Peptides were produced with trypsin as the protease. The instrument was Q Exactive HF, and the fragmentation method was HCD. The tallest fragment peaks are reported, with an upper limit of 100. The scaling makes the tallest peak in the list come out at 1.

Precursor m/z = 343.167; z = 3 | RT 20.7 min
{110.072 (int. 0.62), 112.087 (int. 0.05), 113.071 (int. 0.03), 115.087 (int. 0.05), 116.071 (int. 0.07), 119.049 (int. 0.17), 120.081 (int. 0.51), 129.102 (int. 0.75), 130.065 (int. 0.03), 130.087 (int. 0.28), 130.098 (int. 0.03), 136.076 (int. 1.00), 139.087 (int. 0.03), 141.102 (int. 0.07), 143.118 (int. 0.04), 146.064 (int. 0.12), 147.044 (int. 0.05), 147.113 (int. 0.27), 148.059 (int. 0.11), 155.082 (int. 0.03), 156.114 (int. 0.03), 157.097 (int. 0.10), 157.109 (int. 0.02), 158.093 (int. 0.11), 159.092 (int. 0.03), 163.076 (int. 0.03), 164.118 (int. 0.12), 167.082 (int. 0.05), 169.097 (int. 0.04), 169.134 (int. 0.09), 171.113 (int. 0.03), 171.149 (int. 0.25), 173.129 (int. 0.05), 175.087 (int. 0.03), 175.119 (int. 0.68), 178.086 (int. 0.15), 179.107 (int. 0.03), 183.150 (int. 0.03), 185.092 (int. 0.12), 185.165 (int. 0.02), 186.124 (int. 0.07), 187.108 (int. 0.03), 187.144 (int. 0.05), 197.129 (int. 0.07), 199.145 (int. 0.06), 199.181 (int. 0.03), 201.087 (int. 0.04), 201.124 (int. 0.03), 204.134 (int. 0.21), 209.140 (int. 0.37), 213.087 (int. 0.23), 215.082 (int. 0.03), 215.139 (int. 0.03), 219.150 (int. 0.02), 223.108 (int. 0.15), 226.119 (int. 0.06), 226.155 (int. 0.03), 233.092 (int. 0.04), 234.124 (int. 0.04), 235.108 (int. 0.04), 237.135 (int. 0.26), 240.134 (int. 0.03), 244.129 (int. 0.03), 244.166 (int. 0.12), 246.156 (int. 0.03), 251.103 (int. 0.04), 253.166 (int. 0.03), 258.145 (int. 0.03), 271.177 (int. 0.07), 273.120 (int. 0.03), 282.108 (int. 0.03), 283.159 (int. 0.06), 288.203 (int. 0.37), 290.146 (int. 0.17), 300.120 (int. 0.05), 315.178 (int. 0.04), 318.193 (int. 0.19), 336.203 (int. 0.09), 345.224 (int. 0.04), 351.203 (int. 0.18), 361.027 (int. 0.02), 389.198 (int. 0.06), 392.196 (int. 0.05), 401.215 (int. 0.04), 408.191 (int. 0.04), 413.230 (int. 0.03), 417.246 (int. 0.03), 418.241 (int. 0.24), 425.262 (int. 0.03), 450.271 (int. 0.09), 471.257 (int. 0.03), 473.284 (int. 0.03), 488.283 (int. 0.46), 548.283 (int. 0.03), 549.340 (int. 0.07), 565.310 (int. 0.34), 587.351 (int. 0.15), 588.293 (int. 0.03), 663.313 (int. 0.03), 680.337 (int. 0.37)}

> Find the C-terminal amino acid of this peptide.
It is arginine (R).

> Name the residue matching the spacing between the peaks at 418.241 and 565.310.
The two peaks differ by 147.069; this matches phenylalanine (F), residue mass 147.068.

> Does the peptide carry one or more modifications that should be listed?
No, none.

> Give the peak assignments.
175.119: y1
290.146: y2
418.241: y3
565.310: y4
283.159: y4^2
680.337: y5
389.198: y6^2
251.103: b2
157.109: y1-18
158.093: y1-17
273.120: y2-17
401.215: y3-17
548.283: y4-17
663.313: y5-17
233.092: b2-18
223.108: a2
282.108: internal-SPD-18
300.120: internal-SPD
112.087: imm R-17
120.081: imm F
136.076: imm Y

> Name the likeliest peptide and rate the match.
YSPDFKDR - near certain, 99%

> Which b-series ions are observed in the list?
b2.